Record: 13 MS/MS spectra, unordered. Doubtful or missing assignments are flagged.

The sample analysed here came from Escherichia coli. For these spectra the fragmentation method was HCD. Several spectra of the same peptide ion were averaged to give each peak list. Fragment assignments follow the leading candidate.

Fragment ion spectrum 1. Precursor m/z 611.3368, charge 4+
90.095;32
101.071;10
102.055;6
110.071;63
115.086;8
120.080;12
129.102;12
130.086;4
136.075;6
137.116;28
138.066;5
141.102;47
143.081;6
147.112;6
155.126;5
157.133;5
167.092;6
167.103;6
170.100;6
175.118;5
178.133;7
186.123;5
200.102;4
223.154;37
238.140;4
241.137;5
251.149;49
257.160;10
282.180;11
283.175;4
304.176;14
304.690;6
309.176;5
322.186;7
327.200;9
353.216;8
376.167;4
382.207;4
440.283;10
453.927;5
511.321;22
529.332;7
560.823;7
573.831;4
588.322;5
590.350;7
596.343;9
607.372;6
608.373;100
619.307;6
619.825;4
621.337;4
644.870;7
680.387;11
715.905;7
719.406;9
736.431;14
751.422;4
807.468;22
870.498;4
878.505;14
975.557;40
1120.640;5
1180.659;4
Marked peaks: 251.149 (b2), 322.186 (b3), 621.337 (b20+++), 382.207 (y8-NH3++), 304.176 (b3-H2O), 619.825 (b13-NH3++), 223.154 (a2), 282.180 (int. PAL), 327.200 (int. ALAA), 353.216 (int. PALA), 101.071 (immonium Q), 102.055 (immonium E), 110.071 (immonium H)
Matches:
1) HLAK[Ammonia-loss]APAKESAPAAPAPAAQPALAAR[Ammonia-loss]: about even
2) VTYTWLGIAVAMAFTSIPFVVR: less likely

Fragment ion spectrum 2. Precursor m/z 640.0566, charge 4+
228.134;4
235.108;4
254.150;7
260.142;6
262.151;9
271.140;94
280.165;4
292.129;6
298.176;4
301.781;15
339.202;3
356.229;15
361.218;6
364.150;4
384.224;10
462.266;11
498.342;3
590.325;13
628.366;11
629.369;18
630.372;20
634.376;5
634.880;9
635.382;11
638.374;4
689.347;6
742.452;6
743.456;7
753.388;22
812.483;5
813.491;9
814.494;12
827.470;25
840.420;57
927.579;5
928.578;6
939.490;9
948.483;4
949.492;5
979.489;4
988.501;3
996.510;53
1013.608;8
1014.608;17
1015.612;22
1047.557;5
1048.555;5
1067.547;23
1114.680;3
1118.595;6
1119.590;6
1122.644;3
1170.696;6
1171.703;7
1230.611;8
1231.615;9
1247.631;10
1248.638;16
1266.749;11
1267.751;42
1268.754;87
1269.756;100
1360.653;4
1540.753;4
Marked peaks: 262.151 (y2), 361.218 (y3), 462.266 (y4), 590.325 (y5), 753.388 (y6), 840.420 (y7), 939.490 (y8), 996.510 (y9), 1067.547 (y10), 260.142 (b2), 948.483 (b8), 1047.557 (b9), 1118.595 (b10), 1247.631 (b11), 979.489 (y9-NH3), 1230.611 (b11-NH3), 228.134 (int. AGV), 280.165 (int. PVT-H2O), 298.176 (int. PVT), 689.347 (int. PVTLYD), 949.492 (b8 M+1), 1048.555 (b9 M+1), 1119.590 (b10 M+1), 1231.615 (b11-NH3 M+1)
Matches:
1) MKPVTLYDVAEY[Phospho]AGVSYQTVSR: almost certain
PTMs: phosphorylation on Y12
Species: Escherichia coli

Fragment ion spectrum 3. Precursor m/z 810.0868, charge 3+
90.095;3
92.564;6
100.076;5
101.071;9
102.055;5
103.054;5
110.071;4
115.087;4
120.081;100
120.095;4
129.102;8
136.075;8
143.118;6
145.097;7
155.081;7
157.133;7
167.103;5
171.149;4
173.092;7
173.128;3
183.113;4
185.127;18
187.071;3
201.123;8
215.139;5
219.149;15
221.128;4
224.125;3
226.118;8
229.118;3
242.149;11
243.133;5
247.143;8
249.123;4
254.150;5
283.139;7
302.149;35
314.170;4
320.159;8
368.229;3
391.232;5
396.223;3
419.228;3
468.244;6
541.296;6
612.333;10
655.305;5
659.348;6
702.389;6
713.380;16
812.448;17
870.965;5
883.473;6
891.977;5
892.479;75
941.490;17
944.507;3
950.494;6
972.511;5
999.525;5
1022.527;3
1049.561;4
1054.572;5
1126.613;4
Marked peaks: 173.092 (b2), 320.159 (b3), 419.228 (b4), 655.305 (b6), 468.244 (y9-H2O++), 1049.561 (y10-NH3), 155.081 (b2-H2O), 302.149 (b3-H2O), 145.097 (a2), 391.232 (a4), 283.139 (int. PQG), 314.170 (int. AIE), 396.223 (int. PQGI), 101.071 (immonium Q), 102.055 (immonium E), 120.081 (immonium F)
Matches:
1) ATFVVDPQGIIQAIEVTAEGIGR plus 2 × a sodium ion in place of a proton (+21.982 Da), site not determined: about even

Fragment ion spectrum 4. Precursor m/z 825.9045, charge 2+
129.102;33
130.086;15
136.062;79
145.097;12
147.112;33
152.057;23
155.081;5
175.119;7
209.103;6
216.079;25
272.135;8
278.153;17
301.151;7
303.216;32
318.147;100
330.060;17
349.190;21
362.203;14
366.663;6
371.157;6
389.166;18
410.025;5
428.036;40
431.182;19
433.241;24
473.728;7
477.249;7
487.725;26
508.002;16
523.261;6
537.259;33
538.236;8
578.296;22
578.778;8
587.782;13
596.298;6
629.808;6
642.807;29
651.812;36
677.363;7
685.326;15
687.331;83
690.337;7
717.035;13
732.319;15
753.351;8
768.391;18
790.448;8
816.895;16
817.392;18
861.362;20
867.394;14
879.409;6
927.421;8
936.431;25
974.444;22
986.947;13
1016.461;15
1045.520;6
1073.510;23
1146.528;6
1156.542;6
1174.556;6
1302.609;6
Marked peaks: 147.112 (y1), 278.153 (y2), 349.190 (y3), 477.249 (y4), 578.296 (y5), 677.363 (y6), 790.448 (y7), 690.337 (y11++), 768.391 (y12++), 272.135 (b2), 538.236 (b4), 732.319 (b5), 861.362 (b6), 431.182 (b6++), 974.444 (b7), 487.725 (b7++), 1073.510 (b8), 537.259 (b8++), 1174.556 (b9), 587.782 (b9++), 1302.609 (b10), 651.812 (b10++), 687.331 (b11++), 129.102 (y1-H2O), 130.086 (y1-NH3), 1156.542 (b9-H2O), 578.778 (b9-H2O++), 642.807 (b10-H2O++), 1045.520 (a8), 816.895 (precursor-H2O++), 817.392 (precursor-NH3++), 301.151 (int. TQA)
Matches:
1) DRHEH[Carbamidomethyl]ELVTQAMK: highly likely
PTMs: carbamidomethylation on H5
Species: Escherichia coli

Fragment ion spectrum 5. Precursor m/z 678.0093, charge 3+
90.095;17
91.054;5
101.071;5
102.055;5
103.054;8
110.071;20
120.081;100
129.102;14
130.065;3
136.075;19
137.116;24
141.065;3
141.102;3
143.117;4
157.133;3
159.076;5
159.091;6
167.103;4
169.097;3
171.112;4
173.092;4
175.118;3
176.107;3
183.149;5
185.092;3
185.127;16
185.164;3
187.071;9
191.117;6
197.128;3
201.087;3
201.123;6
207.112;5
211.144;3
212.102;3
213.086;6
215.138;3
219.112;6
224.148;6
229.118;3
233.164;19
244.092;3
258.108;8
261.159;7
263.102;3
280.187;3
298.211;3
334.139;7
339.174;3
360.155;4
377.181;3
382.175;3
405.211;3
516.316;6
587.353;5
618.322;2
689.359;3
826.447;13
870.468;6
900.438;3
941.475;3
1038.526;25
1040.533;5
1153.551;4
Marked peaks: 176.107 (y1), 263.102 (b2), 159.076 (y1-NH3), 618.322 (b11-H2O++), 298.211 (int. VVV), 377.181 (int. AYAA), 405.211 (int. VAYA), 101.071 (immonium Q), 102.055 (immonium E), 110.071 (immonium H), 120.081 (immonium F), 136.075 (immonium Y)
Matches:
1) DFN[Deamidated]EALVHQVVVAYAAGAR[Deamidated]: about even
2) DFNEALVHQ[Deamidated]VVVAYAAGAR[Deamidated]: less likely
Same sequence; the site is what is uncertain.

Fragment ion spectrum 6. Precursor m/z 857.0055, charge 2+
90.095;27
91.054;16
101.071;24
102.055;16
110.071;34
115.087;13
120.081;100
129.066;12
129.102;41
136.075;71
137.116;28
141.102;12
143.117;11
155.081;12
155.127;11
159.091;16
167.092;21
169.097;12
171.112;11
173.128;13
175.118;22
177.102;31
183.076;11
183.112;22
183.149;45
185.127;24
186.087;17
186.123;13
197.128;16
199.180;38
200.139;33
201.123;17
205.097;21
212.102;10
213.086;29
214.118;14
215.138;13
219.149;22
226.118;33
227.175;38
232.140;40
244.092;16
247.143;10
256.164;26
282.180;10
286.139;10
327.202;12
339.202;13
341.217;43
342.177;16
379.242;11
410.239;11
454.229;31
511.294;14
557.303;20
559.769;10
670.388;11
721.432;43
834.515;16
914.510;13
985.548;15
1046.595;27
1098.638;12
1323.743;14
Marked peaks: 155.127 (y1), 511.294 (y4), 721.432 (y6), 834.515 (y7), 1046.595 (y9), 227.175 (b2), 341.217 (b3), 137.116 (y1-H2O), 379.242 (y3-NH3), 199.180 (a2), 101.071 (immonium Q)
Matches:
1) ILNINVPDLPLDQIK[Label:13C(6)15N(2)]: almost certain
PTMs: a heavy SILAC label on K15
Species: Escherichia coli

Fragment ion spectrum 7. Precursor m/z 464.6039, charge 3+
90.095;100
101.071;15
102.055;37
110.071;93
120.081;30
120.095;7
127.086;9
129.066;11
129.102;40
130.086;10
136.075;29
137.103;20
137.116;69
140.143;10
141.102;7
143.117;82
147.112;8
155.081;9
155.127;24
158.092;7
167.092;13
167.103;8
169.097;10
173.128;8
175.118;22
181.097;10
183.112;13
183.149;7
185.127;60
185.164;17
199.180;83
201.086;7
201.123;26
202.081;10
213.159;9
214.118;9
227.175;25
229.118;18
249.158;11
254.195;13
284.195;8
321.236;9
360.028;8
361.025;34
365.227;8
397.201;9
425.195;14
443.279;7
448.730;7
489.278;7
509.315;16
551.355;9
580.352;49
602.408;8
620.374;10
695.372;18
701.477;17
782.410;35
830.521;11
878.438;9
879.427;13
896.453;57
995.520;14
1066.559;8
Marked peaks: 185.127 (y1), 321.236 (y2), 509.315 (y4), 580.352 (y5), 695.372 (y6), 782.410 (y7), 896.453 (y8), 448.730 (y8++), 995.520 (y9), 1066.559 (y10), 227.175 (b2), 878.438 (y8-H2O), 879.427 (y8-NH3), 199.180 (a2), 284.195 (int. IVA)
Matches:
1) LIVAVNSDASTK[Label:13C(6)15N(2)]R[Label:13C(6)15N(4)]: almost certain
PTMs: a heavy SILAC label on K12 and a heavy SILAC label on R13
Species: Escherichia coli

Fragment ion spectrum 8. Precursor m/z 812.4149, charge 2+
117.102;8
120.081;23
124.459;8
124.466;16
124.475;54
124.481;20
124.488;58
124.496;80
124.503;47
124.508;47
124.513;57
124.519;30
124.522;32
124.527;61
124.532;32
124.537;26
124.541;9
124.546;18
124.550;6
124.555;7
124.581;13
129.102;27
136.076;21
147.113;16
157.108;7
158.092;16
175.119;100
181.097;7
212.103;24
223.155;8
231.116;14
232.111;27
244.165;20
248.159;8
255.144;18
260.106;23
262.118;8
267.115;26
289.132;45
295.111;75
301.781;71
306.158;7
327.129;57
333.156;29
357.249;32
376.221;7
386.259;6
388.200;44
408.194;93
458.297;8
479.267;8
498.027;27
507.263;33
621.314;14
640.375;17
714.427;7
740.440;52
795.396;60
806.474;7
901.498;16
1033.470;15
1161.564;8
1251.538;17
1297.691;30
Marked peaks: 147.113 (y1), 357.249 (y3), 458.297 (y4), 901.498 (y8), 1297.691 (y12), 212.103 (b2), 327.129 (b3), 129.102 (y1-H2O)
Matches:
1) PNDPGEITNEVTPIK: highly likely
PTMs: none
Species: Escherichia coli

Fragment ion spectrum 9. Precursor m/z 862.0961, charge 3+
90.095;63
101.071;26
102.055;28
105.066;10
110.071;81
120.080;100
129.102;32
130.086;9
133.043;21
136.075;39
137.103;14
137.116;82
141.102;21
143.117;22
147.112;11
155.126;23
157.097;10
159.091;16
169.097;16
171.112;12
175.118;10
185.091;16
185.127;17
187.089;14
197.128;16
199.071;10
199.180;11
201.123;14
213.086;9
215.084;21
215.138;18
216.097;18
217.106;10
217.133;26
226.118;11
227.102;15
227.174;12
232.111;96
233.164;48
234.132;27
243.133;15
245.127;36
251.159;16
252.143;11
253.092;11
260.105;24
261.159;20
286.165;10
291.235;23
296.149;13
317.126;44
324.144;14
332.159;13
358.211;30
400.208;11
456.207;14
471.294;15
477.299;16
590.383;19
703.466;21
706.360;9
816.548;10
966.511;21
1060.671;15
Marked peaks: 155.126 (y1), 286.165 (y2), 400.208 (y3), 260.105 (b2), 317.126 (b3), 137.116 (y1-H2O), 133.043 (a1), 232.111 (a2), 101.071 (immonium Q), 102.055 (immonium E), 110.071 (immonium H)
Matches:
1) C[Carbamidomethyl]VGIQNEQLVHHDIIDAIENMK[Label:13C(6)15N(2)]: about even

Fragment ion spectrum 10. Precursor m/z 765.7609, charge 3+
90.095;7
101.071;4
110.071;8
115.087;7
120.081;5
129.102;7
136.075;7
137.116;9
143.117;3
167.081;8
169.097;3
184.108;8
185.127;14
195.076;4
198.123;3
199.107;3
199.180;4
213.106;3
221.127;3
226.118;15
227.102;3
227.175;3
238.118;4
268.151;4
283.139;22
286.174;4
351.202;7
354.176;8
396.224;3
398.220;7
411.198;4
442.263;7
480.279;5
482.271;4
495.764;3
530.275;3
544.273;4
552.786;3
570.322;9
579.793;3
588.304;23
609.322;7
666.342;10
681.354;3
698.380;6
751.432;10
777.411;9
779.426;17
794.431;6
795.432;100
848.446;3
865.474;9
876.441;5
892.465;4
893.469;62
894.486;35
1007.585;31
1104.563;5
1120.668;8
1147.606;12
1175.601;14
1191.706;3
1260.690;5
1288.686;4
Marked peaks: 185.127 (y1), 286.174 (y2), 442.263 (y4), 570.322 (y5), 698.380 (y6), 795.432 (y7), 398.220 (y7++), 1007.585 (y9), 1120.668 (y10), 1191.706 (y11), 480.279 (b4), 609.322 (b5), 666.342 (b6), 779.426 (b7), 893.469 (b8), 495.764 (b9++), 1104.563 (b10), 552.786 (b10++), 1175.601 (b11), 588.304 (b11++), 1288.686 (b12), 681.354 (y6-NH3), 221.127 (b2-NH3), 876.441 (b8-NH3), 544.273 (b10-NH3++), 579.793 (b11-NH3++), 751.432 (a7), 865.474 (a8), 1147.606 (a11), 1260.690 (a12), 198.123 (int. PQ-CO), 199.180 (int. IL-CO), 226.118 (int. PQ), 227.175 (int. IL), 283.139 (int. PNA), 354.176 (int. PQQ), 396.224 (int. PNAI), 411.198 (int. PQQG), 101.071 (immonium Q), 894.486 (b8 M+1)
Matches:
1) AR[Label:13C(6)15N(4)]LEEGLNPNAILVPQQGVTR[Label:13C(6)15N(4)]: almost certain
PTMs: a heavy SILAC label on R2 and a heavy SILAC label on R21
Species: Escherichia coli

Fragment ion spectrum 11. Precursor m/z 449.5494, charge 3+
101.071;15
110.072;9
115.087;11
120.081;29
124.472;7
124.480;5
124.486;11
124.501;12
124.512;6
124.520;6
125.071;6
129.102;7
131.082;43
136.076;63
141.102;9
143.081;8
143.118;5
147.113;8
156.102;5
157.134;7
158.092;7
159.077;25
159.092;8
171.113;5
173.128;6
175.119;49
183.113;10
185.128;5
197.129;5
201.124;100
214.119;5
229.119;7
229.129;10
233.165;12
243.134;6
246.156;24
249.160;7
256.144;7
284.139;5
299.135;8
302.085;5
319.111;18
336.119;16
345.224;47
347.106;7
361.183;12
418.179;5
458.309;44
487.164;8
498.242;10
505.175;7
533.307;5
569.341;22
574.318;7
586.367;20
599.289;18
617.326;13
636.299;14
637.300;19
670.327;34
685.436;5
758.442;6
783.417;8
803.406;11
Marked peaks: 175.119 (y1), 361.183 (y3), 498.242 (y4), 599.289 (y5), 670.327 (y6), 783.417 (y7), 229.119 (b2), 158.092 (y1-NH3), 201.124 (a2), 336.119 (int. GDY), 110.072 (immonium H), 136.076 (immonium Y)
Matches:
1) DLGDYLATHADR: almost certain
PTMs: none
Species: Escherichia coli

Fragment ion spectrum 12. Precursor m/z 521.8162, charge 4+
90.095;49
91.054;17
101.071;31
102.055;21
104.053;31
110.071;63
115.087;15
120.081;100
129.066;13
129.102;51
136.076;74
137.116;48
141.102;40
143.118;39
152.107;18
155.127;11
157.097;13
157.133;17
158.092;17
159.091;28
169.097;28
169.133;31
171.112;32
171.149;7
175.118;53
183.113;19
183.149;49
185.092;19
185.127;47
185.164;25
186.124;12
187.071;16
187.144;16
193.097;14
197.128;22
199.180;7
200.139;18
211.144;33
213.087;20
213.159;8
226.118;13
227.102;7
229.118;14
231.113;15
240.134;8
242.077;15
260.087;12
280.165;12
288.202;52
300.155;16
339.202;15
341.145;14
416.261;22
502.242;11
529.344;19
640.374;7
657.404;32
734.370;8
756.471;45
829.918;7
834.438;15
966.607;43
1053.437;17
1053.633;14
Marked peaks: 175.118 (y1), 288.202 (y2), 416.261 (y4), 529.344 (y5), 657.404 (y6), 756.471 (y7), 966.607 (y9), 1053.633 (y10), 158.092 (y1-NH3), 640.374 (y6-NH3), 339.202 (b3-NH3), 101.071 (immonium Q)
Matches:
1) KLNK[Label:13C(6)15N(2)]QPNSLSPLVQLAGIR: highly likely
PTMs: a heavy SILAC label on K4

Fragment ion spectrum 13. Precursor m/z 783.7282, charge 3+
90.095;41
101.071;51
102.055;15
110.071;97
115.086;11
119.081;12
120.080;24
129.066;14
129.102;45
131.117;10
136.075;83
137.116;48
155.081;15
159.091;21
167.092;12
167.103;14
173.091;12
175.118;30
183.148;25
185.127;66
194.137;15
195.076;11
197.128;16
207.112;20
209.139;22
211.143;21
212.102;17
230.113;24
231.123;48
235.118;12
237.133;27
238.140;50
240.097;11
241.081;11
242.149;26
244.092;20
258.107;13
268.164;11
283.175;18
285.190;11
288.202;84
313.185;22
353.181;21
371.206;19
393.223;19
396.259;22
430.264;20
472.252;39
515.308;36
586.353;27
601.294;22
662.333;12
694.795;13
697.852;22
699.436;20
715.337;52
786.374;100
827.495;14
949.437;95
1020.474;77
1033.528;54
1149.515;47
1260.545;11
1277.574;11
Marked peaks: 185.127 (y1), 371.206 (y2), 472.252 (y3), 601.294 (y4), 715.337 (y5), 786.374 (y6), 949.437 (y7), 1020.474 (y8), 1149.515 (y9), 1277.574 (y10), 194.137 (b2), 430.264 (b4), 586.353 (b6), 699.436 (b7), 827.495 (b8), 1260.545 (y10-NH3), 313.185 (b3-H2O), 209.139 (int. HV-CO), 212.102 (int. TQ-H2O), 230.113 (int. TQ), 237.133 (int. HV), 240.097 (int. QE-H2O), 242.149 (int. LQ), 244.092 (int. NE), 258.107 (int. QE), 393.223 (int. HVGV), 101.071 (immonium Q), 102.055 (immonium E), 110.071 (immonium H), 136.075 (immonium Y), 159.091 (immonium W)
Matches:
1) GK[Label:13C(6)15N(2)]HVGVLQGSTQEAYANETWR[Label:13C(6)15N(4)]: almost certain
PTMs: a heavy SILAC label on K2 and a heavy SILAC label on R21
Species: Escherichia coli